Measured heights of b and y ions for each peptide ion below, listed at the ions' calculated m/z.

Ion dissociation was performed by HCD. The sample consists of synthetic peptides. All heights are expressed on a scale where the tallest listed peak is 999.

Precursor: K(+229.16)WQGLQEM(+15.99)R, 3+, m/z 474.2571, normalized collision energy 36
(175.119) 999 <y1>
(544.344) 986 <b2>
(749.361) 434 <y6>
(579.255) 302 <y4>
(729.424) 263 <b4>
(272.676) 237 <b2 2+>
(451.197) 197 <y3>
(322.154) 158 <y2>
(672.403) 118 <b3>
(692.340) 105 <y5>
(877.420) 66 <y7>
(336.705) 53 <b3 2+>
(346.673) 26 <y5 2+>
(550.309) 26 <b7 2+>

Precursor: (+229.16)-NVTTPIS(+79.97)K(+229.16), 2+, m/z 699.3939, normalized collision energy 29
(645.377) 999 <b4>
(443.282) 599 <b2>
(376.276) 569 <y1>
(344.213) 470 <b1>
(544.329) 440 <b3>
(753.411) 170 <y4>
(855.514) 120 <b6>
(543.274) 50 <y2>
(955.506) 50 <y6>
(854.459) 40 <y5>

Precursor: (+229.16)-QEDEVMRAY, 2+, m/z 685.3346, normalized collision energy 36
(731.341) 999 <b4>
(602.298) 799 <b3>
(830.409) 769 <b5>
(768.371) 659 <y6>
(559.279) 440 <b7 2+>
(639.328) 260 <y5>
(961.450) 250 <b6>
(358.229) 240 <b1>
(883.398) 220 <y7>
(1012.440) 210 <y8>
(487.271) 190 <b2>
(182.081) 170 <y1>
(253.118) 90 <y2>
(540.260) 80 <y4>
(594.798) 70 <b8 2+>
(409.219) 60 <y3>

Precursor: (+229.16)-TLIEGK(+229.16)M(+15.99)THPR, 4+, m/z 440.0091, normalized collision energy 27
(444.302) 999 <b2>
(600.821) 533 <y8 2+>
(536.300) 466 <y7 2+>
(557.386) 400 <b3>
(272.172) 266 <y2>
(550.858) 266 <b6 2+>
(357.869) 200 <y7 3+>
(409.231) 133 <y3>
(510.278) 133 <y4>
(686.429) 133 <b4>
(175.119) 67 <y1>
(331.218) 67 <b1>
(400.883) 67 <y8 3+>
(495.955) 67 <b9 3+>

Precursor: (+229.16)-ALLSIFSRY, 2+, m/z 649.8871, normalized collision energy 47
(614.407) 999 <b4>
(414.291) 659 <b2>
(301.207) 609 <b1>
(527.375) 599 <b3>
(727.492) 140 <b5>
(572.283) 70 <y4>
(772.399) 60 <y6>
(338.182) 50 <y2>
(425.214) 50 <y3>
(885.483) 40 <y7>
(182.081) 30 <y1>
(559.350) 30 <b8 2+>
(685.367) 30 <y5>
(874.560) 30 <b6>
(998.567) 30 <y8>

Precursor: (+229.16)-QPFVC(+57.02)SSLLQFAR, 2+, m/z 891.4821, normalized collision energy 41
(358.229) 999 <b1>
(1424.735) 500 <y12>
(175.119) 430 <y1>
(701.418) 250 <b4>
(602.350) 240 <b3>
(1081.546) 220 <y9>
(921.515) 160 <y8>
(1180.614) 150 <y10>
(1035.513) 130 <b7>
(521.283) 100 <y4>
(834.483) 100 <y7>
(393.224) 90 <y3>
(634.367) 90 <y5>
(455.282) 80 <b2>
(1327.683) 80 <y11>
(246.156) 70 <y2>
(747.451) 70 <y6>
(1148.597) 70 <b8>
(861.449) 60 <b5>
(948.481) 50 <b6>
(1261.681) 30 <b9>
(664.345) 10 <y11 2+>

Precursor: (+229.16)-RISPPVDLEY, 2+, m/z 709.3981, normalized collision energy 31
(497.798) 999 <b7 2+>
(618.861) 440 <b9 2+>
(994.588) 220 <b7>
(554.340) 200 <b8 2+>
(586.387) 60 <b3>
(832.409) 60 <y7>
(390.750) 50 <b5 2+>
(1107.672) 50 <b8>
(182.081) 40 <y1>
(440.284) 40 <b6 2+>
(879.561) 40 <b6>
(1236.715) 40 <b9>
(386.271) 20 <b1>
(311.124) 10 <y2>
(499.355) 10 <b2>